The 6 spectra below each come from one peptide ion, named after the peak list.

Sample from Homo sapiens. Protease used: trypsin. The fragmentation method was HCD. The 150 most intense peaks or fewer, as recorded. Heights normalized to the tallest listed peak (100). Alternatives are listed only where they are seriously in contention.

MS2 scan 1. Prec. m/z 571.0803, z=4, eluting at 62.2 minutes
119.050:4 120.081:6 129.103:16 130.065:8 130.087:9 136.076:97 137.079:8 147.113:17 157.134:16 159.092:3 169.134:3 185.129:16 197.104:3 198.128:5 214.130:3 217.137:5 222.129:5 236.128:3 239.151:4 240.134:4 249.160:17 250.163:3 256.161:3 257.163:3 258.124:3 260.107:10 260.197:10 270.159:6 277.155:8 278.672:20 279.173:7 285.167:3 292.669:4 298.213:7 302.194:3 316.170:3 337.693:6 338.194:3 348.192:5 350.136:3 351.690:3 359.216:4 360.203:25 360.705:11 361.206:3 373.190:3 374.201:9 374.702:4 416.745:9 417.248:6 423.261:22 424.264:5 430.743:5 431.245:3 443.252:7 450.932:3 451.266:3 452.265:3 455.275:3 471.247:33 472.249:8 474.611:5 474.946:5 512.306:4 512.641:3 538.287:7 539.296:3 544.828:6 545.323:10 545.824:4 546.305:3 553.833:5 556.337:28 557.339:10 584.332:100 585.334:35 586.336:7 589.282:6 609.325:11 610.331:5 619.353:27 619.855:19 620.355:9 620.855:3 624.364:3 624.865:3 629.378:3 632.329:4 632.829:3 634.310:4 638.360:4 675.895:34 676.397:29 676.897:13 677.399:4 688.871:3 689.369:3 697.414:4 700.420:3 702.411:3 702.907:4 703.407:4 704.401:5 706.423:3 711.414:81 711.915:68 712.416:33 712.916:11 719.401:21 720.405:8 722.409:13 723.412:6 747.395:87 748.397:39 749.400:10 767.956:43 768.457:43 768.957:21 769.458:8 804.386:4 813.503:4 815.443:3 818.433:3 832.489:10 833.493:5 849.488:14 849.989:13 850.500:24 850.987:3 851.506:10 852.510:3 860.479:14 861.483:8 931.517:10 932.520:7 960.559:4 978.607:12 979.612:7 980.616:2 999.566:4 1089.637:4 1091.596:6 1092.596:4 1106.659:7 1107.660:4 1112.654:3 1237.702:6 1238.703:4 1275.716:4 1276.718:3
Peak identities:
y1 +K 147.11
y2 +L 260.20
y3 +Y 423.26
y4 +D 538.29
y5 +A 609.33
y6 +L 722.41
y7 +K 850.50
y8 +K 978.61
y9 +Q 1106.66
y9 2+ 553.83
y10 +M 1237.70
y10 2+ 619.35
y11 2+ +L 675.90
y11 3+ 450.93
y12 2+ +A 711.41
y12 3+ 474.61
y13 2+ +L 767.96
y13 3+ 512.31
y14 2+ +Y 849.49
b2 +GR 214.13
b3 +A 285.17
b4 +W 471.25
b4 2+ 236.13
b5 +L 584.33
b5 2+ 292.67
b6 +Y 747.40
b6 2+ 374.20
b7 +L 860.48
b7 2+ 430.74
b8 +A 931.52
y1-H2O 129.10
y1-NH3 130.09
y6-H2O 704.40
y7-H2O 832.49
y9-NH3 1089.64
y9-H2O 2+ 544.83
y9-NH3 2+ 545.32
y12-H2O 2+ 702.41
y12-NH3 2+ 702.91
b2-NH3 197.10
a4 443.25
a5 556.34
a6 719.40
int LA-CO 157.13
int LA 185.13
int LY-CO 249.16
int QK 257.16
int AW 258.12
int MQ 260.11
int LY 277.16
int LAL 298.21
int ALM 316.17
int YLA 348.19
int ADY 350.14
int LMQ 373.19
imm Y 136.08
imm W 159.09
imm Y isotope 137.08
int LY-CO isotope 250.16
b6 2+ isotope 374.70
y3 isotope 424.26
b7 2+ isotope 431.25
y11 3+ isotope 451.27
b4 isotope 472.25
y12 3+ isotope 474.95
y13 3+ isotope 512.64
y9-NH3 2+ isotope 545.82
a5 isotope 557.34
b5 isotope 585.33
b5 2nd isotope 586.34
y5 isotope 610.33
y10 2+ isotope 619.86
y10 2+ 2nd isotope 620.36
y10 2+ 3rd isotope 620.86
y11 2+ isotope 676.40
y11 2+ 2nd isotope 676.90
y11 2+ 3rd isotope 677.40
y12-NH3 2+ isotope 703.41
y12 2+ isotope 711.92
y12 2+ 2nd isotope 712.42
y12 2+ 3rd isotope 712.92
a6 isotope 720.41
y6 isotope 723.41
b6 isotope 748.40
b6 2nd isotope 749.40
y13 2+ isotope 768.46
y13 2+ 2nd isotope 768.96
y13 2+ 3rd isotope 769.46
y7-H2O isotope 833.49
y14 2+ isotope 849.99
y7 isotope 851.51
y7 2nd isotope 852.51
b7 isotope 861.48
b8 isotope 932.52
y8 isotope 979.61
y8 2nd isotope 980.62
y9 isotope 1107.66
y10 isotope 1238.70
Best hit: GRAWLYLALMQKKLADYLK [99%]

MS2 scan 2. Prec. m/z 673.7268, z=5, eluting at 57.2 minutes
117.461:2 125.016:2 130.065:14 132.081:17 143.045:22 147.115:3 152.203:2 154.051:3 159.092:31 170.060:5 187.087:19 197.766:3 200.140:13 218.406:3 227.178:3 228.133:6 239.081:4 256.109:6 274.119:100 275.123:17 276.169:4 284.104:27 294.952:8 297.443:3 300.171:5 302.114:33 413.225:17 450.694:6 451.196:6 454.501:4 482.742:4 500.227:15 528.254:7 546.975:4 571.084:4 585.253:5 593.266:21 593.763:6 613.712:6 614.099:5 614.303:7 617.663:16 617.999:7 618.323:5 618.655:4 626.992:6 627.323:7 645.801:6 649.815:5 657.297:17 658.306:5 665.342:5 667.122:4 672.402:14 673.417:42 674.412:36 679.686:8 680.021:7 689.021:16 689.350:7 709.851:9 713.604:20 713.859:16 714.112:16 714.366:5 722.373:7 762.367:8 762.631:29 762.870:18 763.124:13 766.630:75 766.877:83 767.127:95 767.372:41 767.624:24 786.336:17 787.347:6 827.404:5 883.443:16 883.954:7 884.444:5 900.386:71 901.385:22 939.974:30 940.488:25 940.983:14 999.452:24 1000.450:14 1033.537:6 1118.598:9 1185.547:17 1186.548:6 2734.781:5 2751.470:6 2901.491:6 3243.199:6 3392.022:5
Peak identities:
y2 +TR 276.17
y3 +H 413.23
y4 +D 528.25
y5 +E 657.30
y6 +E 786.34
y7 +N 900.39
y7 2+ 450.69
y8 +V 999.45
y8 2+ 500.23
y9 +W 1185.55
y9 2+ 593.27
y10 2+ +I 649.82
b2 +DW 302.11
b2-H2O 284.10
a2 274.12
imm W 159.09
a2 isotope 275.12
y7 2+ isotope 451.20
y9 2+ isotope 593.76
y5 isotope 658.31
y7 isotope 901.39
y8 isotope 1000.45
y9 isotope 1186.55
Best hit: DWPDARGIWHNNEKSFLIWVNEEDHTR [90%]

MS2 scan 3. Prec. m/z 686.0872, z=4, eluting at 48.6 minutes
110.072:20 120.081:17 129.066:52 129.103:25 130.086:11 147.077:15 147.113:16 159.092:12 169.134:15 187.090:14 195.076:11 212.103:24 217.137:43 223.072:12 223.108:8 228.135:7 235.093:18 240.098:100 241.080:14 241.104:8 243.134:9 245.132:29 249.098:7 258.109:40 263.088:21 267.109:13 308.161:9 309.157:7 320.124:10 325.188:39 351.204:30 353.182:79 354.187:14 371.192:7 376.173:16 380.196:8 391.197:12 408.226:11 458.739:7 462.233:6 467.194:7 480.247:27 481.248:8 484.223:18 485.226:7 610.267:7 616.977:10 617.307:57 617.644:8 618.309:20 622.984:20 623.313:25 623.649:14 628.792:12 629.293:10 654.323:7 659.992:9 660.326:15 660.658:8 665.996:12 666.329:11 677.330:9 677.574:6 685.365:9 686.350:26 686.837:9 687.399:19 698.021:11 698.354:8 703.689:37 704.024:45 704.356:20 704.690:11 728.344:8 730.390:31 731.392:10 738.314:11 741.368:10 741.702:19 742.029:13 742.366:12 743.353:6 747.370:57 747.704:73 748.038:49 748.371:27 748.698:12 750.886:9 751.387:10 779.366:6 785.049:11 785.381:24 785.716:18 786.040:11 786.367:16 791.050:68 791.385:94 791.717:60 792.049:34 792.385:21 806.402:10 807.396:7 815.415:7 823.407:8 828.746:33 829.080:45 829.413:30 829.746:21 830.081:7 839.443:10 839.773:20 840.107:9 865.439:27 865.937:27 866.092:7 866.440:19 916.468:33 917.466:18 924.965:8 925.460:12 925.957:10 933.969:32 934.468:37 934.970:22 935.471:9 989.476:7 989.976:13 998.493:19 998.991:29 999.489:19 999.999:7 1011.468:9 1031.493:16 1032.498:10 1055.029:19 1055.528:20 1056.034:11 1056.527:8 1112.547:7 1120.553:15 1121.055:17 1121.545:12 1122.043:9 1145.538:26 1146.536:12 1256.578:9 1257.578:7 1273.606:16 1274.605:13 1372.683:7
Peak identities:
y1 +K 147.11
y3 +GF 351.20
y4 +E 480.25
y5 +H 617.31
y5 2+ 309.16
y6 +L 730.39
y7 +W 916.47
y7 2+ 458.74
y8 +D 1031.49
y9 +N 1145.54
y10 +Q 1273.61
y12 2+ +KV 750.89
y14 2+ +TQ 865.44
y15 2+ +H 933.97
y15 3+ 622.98
y16 2+ +E 998.49
y16 3+ 666.00
y17 2+ +L 1055.03
y17 3+ 703.69
y18 2+ +M 1120.55
y18 3+ 747.37
y19 3+ +M 791.05
y20 3+ +I 828.75
b2 +EQ 258.11
b3 +I 371.19
y1-H2O 129.10
y1-NH3 130.09
y4-H2O 462.23
y10-NH3 1256.58
y10-NH3 2+ 628.79
y13-NH3 2+ 806.40
y15-H2O 2+ 924.97
y15-NH3 2+ 925.46
y16-H2O 2+ 989.48
y16-NH3 2+ 989.98
b2-H2O 240.10
b2-NH3 241.08
b3-H2O 353.18
b4-H2O 484.22
b6-H2O 728.34
int IM-CO 217.14
int VQ 228.14
int MM-CO 235.09
int LE 243.13
int IM 245.13
int EH-H2O 249.10
int MM 263.09
int EH 267.11
int IMM 376.17
int LEH 380.20
imm H 110.07
imm F 120.08
imm W 159.09
b2-H2O isotope 241.10
b3-H2O isotope 354.19
y4 isotope 481.25
b4-H2O isotope 485.23
y5 isotope 618.31
y15 3+ isotope 623.31
y15 3+ 2nd isotope 623.65
y10-NH3 2+ isotope 629.29
y16 3+ isotope 666.33
y17 3+ isotope 704.02
y17 3+ 2nd isotope 704.36
y17 3+ 3rd isotope 704.69
y6 isotope 731.39
y18 3+ isotope 747.70
y18 3+ 2nd isotope 748.04
y18 3+ 3rd isotope 748.37
y12 2+ isotope 751.39
y19 3+ isotope 791.39
y19 3+ 2nd isotope 791.72
y19 3+ 3rd isotope 792.05
y20 3+ isotope 829.08
y20 3+ 2nd isotope 829.41
y20 3+ 3rd isotope 829.75
y14 2+ isotope 865.94
y14 2+ 2nd isotope 866.44
y7 isotope 917.47
y15-NH3 2+ isotope 925.96
y15 2+ isotope 934.47
y15 2+ 2nd isotope 934.97
y15 2+ 3rd isotope 935.47
y16 2+ isotope 998.99
y16 2+ 2nd isotope 999.49
y16 2+ 3rd isotope 1000.00
y8 isotope 1032.50
y17 2+ isotope 1055.53
y17 2+ 2nd isotope 1056.03
y17 2+ 3rd isotope 1056.53
y18 2+ isotope 1121.06
y9 isotope 1146.54
y10-NH3 isotope 1257.58
y10 isotope 1274.61
Best hit: EQIMMLEHTQKVQNDWLHEGFK [99%]

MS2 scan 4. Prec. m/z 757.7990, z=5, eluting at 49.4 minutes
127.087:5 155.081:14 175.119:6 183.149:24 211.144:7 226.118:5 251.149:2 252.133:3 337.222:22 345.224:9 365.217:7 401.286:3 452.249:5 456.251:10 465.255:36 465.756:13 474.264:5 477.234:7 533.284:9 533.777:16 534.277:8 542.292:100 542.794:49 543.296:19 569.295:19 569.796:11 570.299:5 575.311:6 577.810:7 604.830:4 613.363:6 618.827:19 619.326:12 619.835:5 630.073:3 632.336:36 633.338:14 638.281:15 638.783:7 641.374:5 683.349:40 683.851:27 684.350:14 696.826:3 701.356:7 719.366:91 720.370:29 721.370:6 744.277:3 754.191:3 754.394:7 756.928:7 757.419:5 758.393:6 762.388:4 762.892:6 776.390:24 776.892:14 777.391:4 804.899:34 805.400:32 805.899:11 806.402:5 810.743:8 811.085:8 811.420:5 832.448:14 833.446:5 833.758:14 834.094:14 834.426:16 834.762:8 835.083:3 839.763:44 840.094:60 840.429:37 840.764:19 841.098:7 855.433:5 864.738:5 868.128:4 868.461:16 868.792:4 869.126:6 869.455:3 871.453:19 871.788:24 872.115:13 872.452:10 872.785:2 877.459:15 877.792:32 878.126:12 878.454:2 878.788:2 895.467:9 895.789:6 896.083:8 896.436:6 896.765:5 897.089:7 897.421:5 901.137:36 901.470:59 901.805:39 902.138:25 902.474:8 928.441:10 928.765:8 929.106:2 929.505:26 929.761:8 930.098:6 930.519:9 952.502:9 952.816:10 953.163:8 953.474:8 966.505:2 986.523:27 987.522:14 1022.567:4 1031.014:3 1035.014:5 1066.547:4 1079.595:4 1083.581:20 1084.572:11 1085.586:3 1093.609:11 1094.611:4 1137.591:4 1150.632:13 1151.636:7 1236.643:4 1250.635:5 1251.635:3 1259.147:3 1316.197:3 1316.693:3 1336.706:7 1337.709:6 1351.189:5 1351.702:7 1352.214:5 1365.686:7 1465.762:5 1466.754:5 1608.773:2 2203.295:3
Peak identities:
y1 +R 175.12
y3 +GL 345.22
y4 +E 474.26
y5 +T 575.31
y6 +G 632.34
y7 +S 719.37
y8 +I 832.45
y9 +P 929.51
y9 2+ 465.26
y10 +G 986.52
y11 +P 1083.58
y11 2+ 542.29
y12 2+ +A 577.81
b9 953.47
b9 2+ 477.23
b10 +L 1066.55
b10 2+ 533.78
b11 +A 1137.59
b11 2+ 569.30
b12 +V 1236.64
b12 2+ 618.83
b13 +E 1365.69
b13 2+ 683.35
b14 2+ +W 776.39
b15 +G 1608.77
b15 2+ 804.90
b19 2+ 1031.01
b22 3+ +RVN 810.74
b23 2+ +S 1259.15
b23 3+ 839.76
b24 3+ +L 877.46
b25 2+ +A 1351.19
b25 3+ 901.14
b27 3+ +PG 952.50
y4-H2O 456.25
y7-H2O 701.36
y11-H2O 2+ 533.28
y14-H2O 1336.71
y21-H2O 2+ 1079.60
b23-NH3 2+ 1250.64
precursor-NH3 5+ 754.19
int GP-CO 127.09
int GP 155.08
int PI-CO 183.15
int PI 211.14
int PQ 226.12
int HL 251.15
int PGP 252.13
int PGPI 365.22
int PGPIS 452.25
y9 2+ isotope 465.76
b10 2+ isotope 534.28
y11 2+ isotope 542.79
y11 2+ 2nd isotope 543.30
b11 2+ isotope 569.80
b11 2+ 2nd isotope 570.30
b12 2+ isotope 619.33
y6 isotope 633.34
b13 2+ isotope 683.85
b13 2+ 2nd isotope 684.35
y7 isotope 720.37
y7 2nd isotope 721.37
precursor-NH3 5+ isotope 754.39
b14 2+ isotope 776.89
b14 2+ 2nd isotope 777.39
b15 2+ isotope 805.40
b15 2+ 2nd isotope 805.90
b15 2+ 3rd isotope 806.40
y8 isotope 833.45
b23 3+ isotope 840.09
b23 3+ 2nd isotope 840.43
b23 3+ 3rd isotope 840.76
b24 3+ isotope 877.79
b24 3+ 2nd isotope 878.13
b24 3+ 3rd isotope 878.45
b25 3+ isotope 901.47
b25 3+ 2nd isotope 901.81
b25 3+ 3rd isotope 902.14
y10 isotope 987.52
y14-H2O isotope 1337.71
b25 2+ isotope 1351.70
b25 2+ 2nd isotope 1352.21
Best hit: AAVDAMTRHLAVEWGPQNIRVNSLAPGPISGTEGLR with an M+1 precursor [90%]

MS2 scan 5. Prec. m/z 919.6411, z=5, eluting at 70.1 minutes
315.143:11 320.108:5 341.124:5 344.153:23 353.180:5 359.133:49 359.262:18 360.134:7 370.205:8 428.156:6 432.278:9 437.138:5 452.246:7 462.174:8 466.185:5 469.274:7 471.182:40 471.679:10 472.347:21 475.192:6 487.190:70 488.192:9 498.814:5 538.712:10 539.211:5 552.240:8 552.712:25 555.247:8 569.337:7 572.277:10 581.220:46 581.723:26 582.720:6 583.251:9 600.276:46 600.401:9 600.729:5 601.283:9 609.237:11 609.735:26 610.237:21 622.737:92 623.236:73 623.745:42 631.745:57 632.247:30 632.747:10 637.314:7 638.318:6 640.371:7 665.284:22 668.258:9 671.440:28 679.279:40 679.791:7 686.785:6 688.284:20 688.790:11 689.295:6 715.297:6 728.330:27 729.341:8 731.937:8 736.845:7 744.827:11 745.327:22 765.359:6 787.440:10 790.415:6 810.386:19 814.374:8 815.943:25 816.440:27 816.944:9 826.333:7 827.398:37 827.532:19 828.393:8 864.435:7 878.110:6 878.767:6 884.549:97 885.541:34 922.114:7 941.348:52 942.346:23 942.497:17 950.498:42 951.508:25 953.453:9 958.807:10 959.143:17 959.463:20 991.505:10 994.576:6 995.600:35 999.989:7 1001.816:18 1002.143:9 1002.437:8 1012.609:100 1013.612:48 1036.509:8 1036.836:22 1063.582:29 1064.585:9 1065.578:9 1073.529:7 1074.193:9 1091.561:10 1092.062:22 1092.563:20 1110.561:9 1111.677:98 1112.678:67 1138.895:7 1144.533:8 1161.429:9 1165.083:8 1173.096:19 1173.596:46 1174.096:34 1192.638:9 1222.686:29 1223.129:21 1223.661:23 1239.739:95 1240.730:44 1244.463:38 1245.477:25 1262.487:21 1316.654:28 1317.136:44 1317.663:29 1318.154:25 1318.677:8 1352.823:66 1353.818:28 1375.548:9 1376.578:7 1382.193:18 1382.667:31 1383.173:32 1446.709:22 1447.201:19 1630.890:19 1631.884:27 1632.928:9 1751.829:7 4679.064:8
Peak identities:
y4 432.28
y5 +H 569.34
y6 +A 640.37
y7 +F 787.44
y8 +Y 950.50
y9 +I 1063.58
y14 1630.89
y14 2+ 815.94
y19 2+ 1091.56
y20 2+ +Y 1173.10
y23 2+ +GMV 1316.65
y23 3+ 878.11
y24 2+ +M 1382.19
b5 668.26
b7 +GT 826.33
b8 +D 941.35
b8 2+ 471.18
b9 2+ +Y 552.71
b10 +G 1161.43
b10 2+ 581.22
b11 +T 1262.49
b11 2+ 631.75
b12 +L 1375.55
b12 2+ 688.28
b13 2+ +L 744.83
b8-H2O 2+ 462.17
b11-H2O 1244.46
b11-H2O 2+ 622.74
b12-H2O 2+ 679.28
int MGM 320.11
int SQQ 344.15
int SQQM 475.19
b8 2+ isotope 471.68
b10 2+ isotope 581.72
b11-H2O 2+ isotope 623.24
b11 2+ isotope 632.25
b11 2+ 2nd isotope 632.75
b12 2+ isotope 688.79
b12 2+ 2nd isotope 689.30
y14 2+ isotope 816.44
y14 2+ 2nd isotope 816.94
b8 isotope 942.35
y8 isotope 951.51
y9 isotope 1064.59
y19 2+ isotope 1092.06
y19 2+ 2nd isotope 1092.56
y20 2+ isotope 1173.60
y20 2+ 2nd isotope 1174.10
b11-H2O isotope 1245.48
y14 isotope 1631.88
Best hit: HMHFDGTDYGTLLSQQMGMVYALDHDPVENKIYFAHTALK [90%]

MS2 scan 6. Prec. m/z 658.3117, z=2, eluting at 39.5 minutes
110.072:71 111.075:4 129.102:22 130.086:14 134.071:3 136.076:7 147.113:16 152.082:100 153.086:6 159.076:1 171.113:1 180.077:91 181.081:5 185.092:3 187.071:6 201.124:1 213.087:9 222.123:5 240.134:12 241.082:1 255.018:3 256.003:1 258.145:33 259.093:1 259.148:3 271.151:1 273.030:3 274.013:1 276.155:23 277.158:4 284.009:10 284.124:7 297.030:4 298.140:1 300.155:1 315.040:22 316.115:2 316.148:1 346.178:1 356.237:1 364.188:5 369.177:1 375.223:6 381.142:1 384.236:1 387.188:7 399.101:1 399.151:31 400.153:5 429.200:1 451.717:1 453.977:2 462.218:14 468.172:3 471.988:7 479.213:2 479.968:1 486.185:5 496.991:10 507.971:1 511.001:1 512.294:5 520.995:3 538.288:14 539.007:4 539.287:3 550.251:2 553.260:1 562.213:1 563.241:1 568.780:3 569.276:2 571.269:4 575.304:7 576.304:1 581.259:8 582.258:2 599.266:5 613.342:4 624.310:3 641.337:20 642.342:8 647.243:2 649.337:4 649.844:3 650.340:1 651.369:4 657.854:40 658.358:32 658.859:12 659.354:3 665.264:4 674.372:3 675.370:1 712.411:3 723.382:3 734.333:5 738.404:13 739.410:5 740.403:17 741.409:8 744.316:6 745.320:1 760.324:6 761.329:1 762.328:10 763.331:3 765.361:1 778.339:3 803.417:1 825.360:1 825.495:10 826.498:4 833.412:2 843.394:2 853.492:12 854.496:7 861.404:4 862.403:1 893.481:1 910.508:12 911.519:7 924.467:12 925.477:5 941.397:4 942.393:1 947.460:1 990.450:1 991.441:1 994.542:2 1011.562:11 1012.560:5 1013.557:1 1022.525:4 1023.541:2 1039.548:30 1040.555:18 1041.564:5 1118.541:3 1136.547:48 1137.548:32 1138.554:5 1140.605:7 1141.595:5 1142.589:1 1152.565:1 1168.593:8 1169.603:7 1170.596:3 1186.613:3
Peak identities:
y1 +K 147.11
y2 +E 276.16
y3 +V 375.22
y4 +Y 538.29
y5 +L 651.37
y6 +S 738.40
y8 +AD 924.47
y10 +PD 1136.55
y10 2+ 568.78
b1 +[+42.0106]-H 180.08
b7 778.34
b8 +Y 941.40
y1-H2O 129.10
y1-NH3 130.09
y2-H2O 258.15
y10-H2O 1118.54
b6-H2O 647.24
b7-H2O 760.32
a1 152.08
int DA-CO 159.08
int PD-CO 185.09
int DA 187.07
int SL 201.12
int PD 213.09
int PDA 284.12
int DSL-H2O 298.14
int DSL 316.15
int SLY-H2O 346.18
int SLY 364.19
int ADSL 387.19
int PDAD 399.15
int DSLY 479.21
int PDADS 486.19
int PDADSL 599.27
imm H 110.07
imm Y 136.08
imm H isotope 111.08
a1 isotope 153.09
b1 isotope 181.08
y2-H2O isotope 259.15
y2 isotope 277.16
int PDAD isotope 400.15
y4 isotope 539.29
y6 isotope 739.41
b7-H2O isotope 761.33
y8 isotope 925.48
b8 isotope 942.39
y10 isotope 1137.55
y10 2nd isotope 1138.55
Best hit: [+42.0106]-HPDADSLYVEK [99%]